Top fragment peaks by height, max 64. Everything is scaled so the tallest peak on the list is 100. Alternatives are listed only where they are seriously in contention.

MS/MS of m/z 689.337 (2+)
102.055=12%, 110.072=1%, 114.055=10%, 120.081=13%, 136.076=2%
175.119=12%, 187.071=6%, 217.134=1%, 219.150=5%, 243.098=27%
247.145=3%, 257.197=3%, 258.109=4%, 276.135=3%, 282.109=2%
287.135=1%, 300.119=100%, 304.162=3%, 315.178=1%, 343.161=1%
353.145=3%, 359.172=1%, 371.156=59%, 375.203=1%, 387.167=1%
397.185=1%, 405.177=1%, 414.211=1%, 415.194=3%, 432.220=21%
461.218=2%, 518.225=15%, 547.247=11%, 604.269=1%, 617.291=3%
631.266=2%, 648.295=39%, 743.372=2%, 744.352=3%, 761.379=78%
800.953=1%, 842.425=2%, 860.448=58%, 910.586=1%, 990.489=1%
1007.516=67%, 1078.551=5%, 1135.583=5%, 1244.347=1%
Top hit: [+42.0106]-AEGAFVITDQER
Posterior probability: 99%
PTMs: acetylation on the N-terminus | From protein: NADH dehydrogenase [ubiquinone] iron-sulfur protein 5 (G4VNQ8) | Taxon: Schistosoma mansoni | Measured neutral mass: 1376.659 Da | Residues the ladder does not order: none
Peak identities:
300.119	b3
761.379	y6
1007.516	y8
371.156	b4
860.448	y7
648.295	y5
243.098	b2
432.220	y3
518.225	b5
120.081	imm(F)
175.119	y1
102.055	imm(E)
547.247	y4
114.055	b1
187.071	internal EG
1135.583	y10
219.150	internal FV-CO
1078.551	y9
258.109	internal QE
276.135	internal GAF
617.291	b6
415.194	y3-NH3
247.145	internal FV
744.352	y6-NH3
353.145	b4-H2O
304.162	y2
282.109	b3-H2O
743.372	y6-H2O
631.266	y5-NH3
343.161	a4
287.135	y2-NH3
414.211	y3-H2O
405.177	internal EGAF
375.203	internal GAFV
990.489	y8-NH3

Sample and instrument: The sample was sourced from Schistosoma mansoni. Sample conditions: material: esophageal fragment; time: adult, 45 days after mouse infection. The proteins had been digested by trypsin.